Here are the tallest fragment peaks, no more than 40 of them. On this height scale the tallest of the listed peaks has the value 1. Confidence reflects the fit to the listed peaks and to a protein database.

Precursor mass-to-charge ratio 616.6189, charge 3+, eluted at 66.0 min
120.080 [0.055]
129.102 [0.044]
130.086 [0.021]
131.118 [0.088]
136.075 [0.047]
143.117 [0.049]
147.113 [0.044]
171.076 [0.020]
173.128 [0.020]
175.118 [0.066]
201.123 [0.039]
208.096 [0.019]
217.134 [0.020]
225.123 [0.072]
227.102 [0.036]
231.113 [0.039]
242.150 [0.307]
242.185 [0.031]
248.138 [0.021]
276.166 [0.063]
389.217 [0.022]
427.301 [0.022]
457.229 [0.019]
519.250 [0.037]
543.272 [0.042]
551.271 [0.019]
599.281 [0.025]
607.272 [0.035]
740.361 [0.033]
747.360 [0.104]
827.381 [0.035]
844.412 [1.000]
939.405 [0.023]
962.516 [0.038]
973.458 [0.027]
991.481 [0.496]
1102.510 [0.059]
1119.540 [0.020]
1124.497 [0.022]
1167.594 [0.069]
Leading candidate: QFC[Carbamidomethyl]QVIHDNVPDM[Oxidation]TK
ID confidence: 60%
Alternatives: none
Peak annotations: 120.080 (immonium F); 129.102 (y1-H2O); 130.086 (y1-NH3); 147.113 (y1); 248.138 (a2); 457.229 (b7++); 607.272 (y5); 1124.497 (b9-H2O)

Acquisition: Recorded for this sample: organism: Cuerna striata; material: spermatostyles (pooled from several males); extract: SDS-PAGE gel slice, in-gel tryptic digest; fraction: gel slice 2. Digest: trypsin. Which instrument? Orbitrap Fusion Lumos.